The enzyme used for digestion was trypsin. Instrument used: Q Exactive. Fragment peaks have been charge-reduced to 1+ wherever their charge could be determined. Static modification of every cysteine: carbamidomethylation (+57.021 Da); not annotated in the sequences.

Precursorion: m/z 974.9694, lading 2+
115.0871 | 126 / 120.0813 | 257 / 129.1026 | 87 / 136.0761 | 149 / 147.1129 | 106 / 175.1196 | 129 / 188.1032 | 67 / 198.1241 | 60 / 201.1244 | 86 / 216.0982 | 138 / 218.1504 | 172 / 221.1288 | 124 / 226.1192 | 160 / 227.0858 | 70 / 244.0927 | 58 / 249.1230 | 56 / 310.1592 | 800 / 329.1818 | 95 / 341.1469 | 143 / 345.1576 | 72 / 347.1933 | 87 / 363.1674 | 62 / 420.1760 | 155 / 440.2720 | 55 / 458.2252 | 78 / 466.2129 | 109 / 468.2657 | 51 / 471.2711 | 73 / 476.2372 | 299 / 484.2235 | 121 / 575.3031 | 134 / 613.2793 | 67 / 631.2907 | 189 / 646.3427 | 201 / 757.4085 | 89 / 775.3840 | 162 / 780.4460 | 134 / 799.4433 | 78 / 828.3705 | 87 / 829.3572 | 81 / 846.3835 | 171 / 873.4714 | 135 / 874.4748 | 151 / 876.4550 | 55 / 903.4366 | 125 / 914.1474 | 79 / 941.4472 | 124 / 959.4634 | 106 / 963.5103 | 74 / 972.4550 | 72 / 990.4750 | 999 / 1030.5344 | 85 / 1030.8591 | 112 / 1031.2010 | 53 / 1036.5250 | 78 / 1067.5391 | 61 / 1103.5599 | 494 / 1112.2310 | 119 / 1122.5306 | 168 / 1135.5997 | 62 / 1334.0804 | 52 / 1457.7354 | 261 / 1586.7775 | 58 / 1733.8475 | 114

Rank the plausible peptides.
NTFEK[Biotin]ISQEAVEEAK (highly likely)

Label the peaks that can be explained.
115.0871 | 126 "?" / 120.0813 | 257 "immonium F" / 129.1026 | 87 "y1-H2O" / 136.0761 | 149 "?" / 147.1129 | 106 "y1" / 175.1196 | 129 "?" / 188.1032 | 67 "a2" / 198.1241 | 60 "?" / 201.1244 | 86 "y2-NH3" / 216.0982 | 138 "b2" / 218.1504 | 172 "y2" / 221.1288 | 124 "int(TF-CO)" / 226.1192 | 160 "?" / 227.0858 | 70 "?" / 244.0927 | 58 "?" / 249.1230 | 56 "int(TF)" / 310.1592 | 800 "?" / 329.1818 | 95 "y3-H2O" / 341.1469 | 143 "?" / 345.1576 | 72 "b3-H2O" / 347.1933 | 87 "y3" / 363.1674 | 62 "b3" / 420.1760 | 155 "?" / 440.2720 | 55 "int(K[Biotin]I-CO)" / 458.2252 | 78 "y4-H2O" / 466.2129 | 109 "int(EK[Biotin]-H2O)" / 468.2657 | 51 "int(K[Biotin]I)" / 471.2711 | 73 "?" / 476.2372 | 299 "y4" / 484.2235 | 121 "int(EK[Biotin])" / 575.3031 | 134 "y5" / 613.2793 | 67 "int(FEK[Biotin]-H2O)" / 631.2907 | 189 "int(FEK[Biotin])" / 646.3427 | 201 "y6" / 757.4085 | 89 "?" / 775.3840 | 162 "y7" / 780.4460 | 134 "?" / 799.4433 | 78 "?" / 828.3705 | 87 "b5-H2O" / 829.3572 | 81 "b5-NH3" / 846.3835 | 171 "b5" / 873.4714 | 135 "?" / 874.4748 | 151 "?" / 876.4550 | 55 "?" / 903.4366 | 125 "y8" / 914.1474 | 79 "?" / 941.4472 | 124 "?" / 959.4634 | 106 "b6" / 963.5103 | 74 "?" / 972.4550 | 72 "?" / 990.4750 | 999 "y9" / 1030.5344 | 85 "?" / 1030.8591 | 112 "?" / 1031.2010 | 53 "?" / 1036.5250 | 78 "?" / 1067.5391 | 61 "?" / 1103.5599 | 494 "y10" / 1112.2310 | 119 "?" / 1122.5306 | 168 "?" / 1135.5997 | 62 "?" / 1334.0804 | 52 "?" / 1457.7354 | 261 "y11" / 1586.7775 | 58 "y12" / 1733.8475 | 114 "y13"